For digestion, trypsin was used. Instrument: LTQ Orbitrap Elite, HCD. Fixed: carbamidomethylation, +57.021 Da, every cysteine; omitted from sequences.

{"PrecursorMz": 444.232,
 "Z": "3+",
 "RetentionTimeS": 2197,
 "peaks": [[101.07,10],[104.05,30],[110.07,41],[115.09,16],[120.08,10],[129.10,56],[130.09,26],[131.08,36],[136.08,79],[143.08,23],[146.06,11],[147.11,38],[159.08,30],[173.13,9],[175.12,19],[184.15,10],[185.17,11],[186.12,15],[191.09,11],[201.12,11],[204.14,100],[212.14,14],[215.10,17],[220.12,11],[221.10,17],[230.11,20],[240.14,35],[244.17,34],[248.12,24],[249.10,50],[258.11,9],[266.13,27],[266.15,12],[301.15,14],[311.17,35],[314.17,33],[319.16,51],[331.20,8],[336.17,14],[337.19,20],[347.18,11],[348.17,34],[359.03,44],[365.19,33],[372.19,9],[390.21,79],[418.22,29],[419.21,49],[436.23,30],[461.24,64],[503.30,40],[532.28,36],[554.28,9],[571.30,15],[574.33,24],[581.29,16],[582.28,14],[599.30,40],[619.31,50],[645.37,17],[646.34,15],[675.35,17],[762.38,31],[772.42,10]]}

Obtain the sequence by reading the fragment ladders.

The precursor sits at m/z 444.232 with charge 3+, so the neutral mass is 1329.674 Da.

y fragments, read from the C-terminus, starting with one water and one proton (19.018):
y1 147.11: +128.09 = K
y2 204.14: +57.03 = G
y3 319.16: +115.02 = D
y5 461.24: +142.08 = a mass that would fit A + A
y6 532.28: +71.04 = A
y7 619.31: +87.03 = S
How far from the last y ion to MH+? 711.37 = an open gap

b series (read from the N-terminus; start 1.007, a proton):
b2 266.13: +265.12 = maybe H + Q; order not shown
b3 365.19: +99.06 = V
b4 436.23: +71.04 = A
b5 599.30: +163.07 = Y

b 599.30 plus y 619.31 differs from the neutral mass plus two protons by 113.08 = L/I

Together the steps give [gap 265.12]VAYLSA[gap 142.08]DGK, with each open stretch written as its mass. L stands for leucine or isoleucine, which have the same mass.

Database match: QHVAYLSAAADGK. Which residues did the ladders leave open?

- QH: calculated 265.117, observed 265.12
- AA: calculated 142.074, observed 142.08
Total: 1329.668 Da calculated, 1329.674 Da from the precursor.

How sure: almost certain, 99%
Labelled peaks: 147.11 y1; 204.14 y2; 319.16 y3; 461.24 y5; 532.28 y6; 619.31 y7; 266.13 b2; 365.19 b3; 436.23 b4; 599.30 b5; 129.10 y1-H2O; 130.09 y1-NH3; 186.12 y2-H2O; 301.15 y3-H2O; 372.19 y4-H2O; 248.12 b2-H2O; 249.10 b2-NH3; 347.18 b3-H2O; 348.17 b3-NH3; 418.22 b4-H2O; 419.21 b4-NH3; 581.29 b5-H2O; 582.28 b5-NH3; 101.07 a1; 571.30 a5; 115.09 internal AA-CO; 131.08 internal SA-CO; 143.08 internal AA; 159.08 internal SA; 173.13 internal LS-CO; 201.12 internal LS; 230.11 internal SAA; 258.11 internal AAD; 110.07 H immonium; 136.08 Y immonium